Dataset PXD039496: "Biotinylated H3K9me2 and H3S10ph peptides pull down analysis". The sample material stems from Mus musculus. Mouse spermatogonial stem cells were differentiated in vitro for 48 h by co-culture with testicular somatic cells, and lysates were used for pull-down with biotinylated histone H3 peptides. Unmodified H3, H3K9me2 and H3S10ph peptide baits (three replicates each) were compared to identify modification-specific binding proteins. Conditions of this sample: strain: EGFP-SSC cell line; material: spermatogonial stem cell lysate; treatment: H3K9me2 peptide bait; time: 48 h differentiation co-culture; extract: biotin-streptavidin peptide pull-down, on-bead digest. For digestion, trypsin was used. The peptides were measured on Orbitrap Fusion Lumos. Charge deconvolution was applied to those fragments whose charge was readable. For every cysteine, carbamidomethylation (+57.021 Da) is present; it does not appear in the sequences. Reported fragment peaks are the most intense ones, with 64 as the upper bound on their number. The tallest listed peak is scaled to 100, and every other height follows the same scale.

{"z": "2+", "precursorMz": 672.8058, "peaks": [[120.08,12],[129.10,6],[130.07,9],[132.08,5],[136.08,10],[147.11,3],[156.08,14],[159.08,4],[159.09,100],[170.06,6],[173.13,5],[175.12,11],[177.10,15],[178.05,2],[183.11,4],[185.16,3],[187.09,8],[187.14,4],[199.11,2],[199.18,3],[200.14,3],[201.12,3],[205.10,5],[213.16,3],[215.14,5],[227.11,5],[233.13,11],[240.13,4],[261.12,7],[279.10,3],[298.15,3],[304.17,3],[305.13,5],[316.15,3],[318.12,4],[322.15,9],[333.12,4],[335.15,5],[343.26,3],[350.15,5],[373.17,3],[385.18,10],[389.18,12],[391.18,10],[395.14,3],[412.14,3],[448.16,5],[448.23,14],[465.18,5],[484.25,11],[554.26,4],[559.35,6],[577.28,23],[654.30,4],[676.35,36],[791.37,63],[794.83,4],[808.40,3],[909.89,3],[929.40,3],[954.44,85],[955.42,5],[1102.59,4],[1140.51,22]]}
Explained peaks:
  175.12 y1 +R
  335.15 y2 +C
  448.23 y3 +I
  577.28 y4 +E
  676.35 y5 +V
  791.37 y6 +D
  954.44 y7 +Y
  1140.51 y8 +W
  205.10 b2 +GF
  318.12 y2-NH3
  187.09 b2-H2O
  373.17 b3-H2O
  177.10 a2
  322.15 int WY-CO
  350.15 int WY
  465.18 int WYD
  120.08 F immonium
  136.08 Y immonium
  159.09 W immonium
Rank 1: GFWYDVEICR
Est. probability: 0.99
Calculated monoisotopic mass: 1343.5969 Da
Precursor mass error: +0.1 ppm
Cleavages seen: 8 of 9
From protein: E3 ubiquitin-protein ligase UHRF1 (Uhrf1, Q8VDF2)
Location: 232-241
Taxon: Mus musculus
Observed mass: 1343.597 Da
Residues the ladder does not order: G1-F2